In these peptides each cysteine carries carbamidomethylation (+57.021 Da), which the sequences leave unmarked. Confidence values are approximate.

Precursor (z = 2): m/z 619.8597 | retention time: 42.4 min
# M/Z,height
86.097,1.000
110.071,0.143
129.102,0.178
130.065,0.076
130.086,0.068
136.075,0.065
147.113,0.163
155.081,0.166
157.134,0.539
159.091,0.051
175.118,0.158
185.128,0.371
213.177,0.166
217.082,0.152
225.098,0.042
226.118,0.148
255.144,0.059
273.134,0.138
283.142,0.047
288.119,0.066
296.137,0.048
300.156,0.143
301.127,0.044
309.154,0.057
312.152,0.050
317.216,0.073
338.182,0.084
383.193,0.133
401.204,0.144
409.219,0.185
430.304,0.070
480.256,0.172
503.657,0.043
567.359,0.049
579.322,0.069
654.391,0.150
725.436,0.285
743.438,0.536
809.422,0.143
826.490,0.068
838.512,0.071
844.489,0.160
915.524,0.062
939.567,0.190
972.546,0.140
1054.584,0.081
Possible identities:
- LADTIASHLAVK (prob. 99%)
Formula: C55H95N15O17
Calculated mass: 1237.7030 Da
Bond coverage: 9 of 11
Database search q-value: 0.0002
Neutral mass: 1237.705 Da
Order not fixed by the main ion series: L1-A2, A10-V11
Identified fragments:
| m/z | ion |
|---|---|
| 86.097 | immonium L/I |
| 110.071 | immonium H |
| 129.102 | y1-H2O |
| 130.086 | y1-NH3 |
| 147.113 | y1 |
| 157.134 | a2 |
| 185.128 | b2 |
| 217.082 | internal DT |
| 225.098 | internal SH |
| 288.119 | internal ADT |
| 296.137 | internal ASH |
| 300.156 | b3 |
| 317.216 | y3 |
| 338.182 | internal SHL |
| 383.193 | b4-H2O |
| 401.204 | b4 |
| 409.219 | internal IASH |
| 430.304 | y4 |
| 567.359 | y5 |
| 654.391 | y6 |
| 725.436 | y7 |
| 809.422 | b8 |
| 838.512 | y8 |
| 939.567 | y9 |
| 1054.584 | y10 |

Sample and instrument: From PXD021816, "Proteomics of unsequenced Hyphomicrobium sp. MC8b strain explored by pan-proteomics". Species of origin: Hyphomicrobium sp. MC8b. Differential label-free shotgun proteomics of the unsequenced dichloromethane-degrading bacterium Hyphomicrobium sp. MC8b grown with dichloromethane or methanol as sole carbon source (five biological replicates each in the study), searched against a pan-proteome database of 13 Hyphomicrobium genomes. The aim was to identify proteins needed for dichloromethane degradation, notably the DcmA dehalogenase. Recorded for this sample: strain: MC8b; material: cells; medium: mineral minimal medium; time: exponential phase; genome: PRJEB40967. The proteins had been digested by trypsin. Spectra were acquired on Q Exactive HF.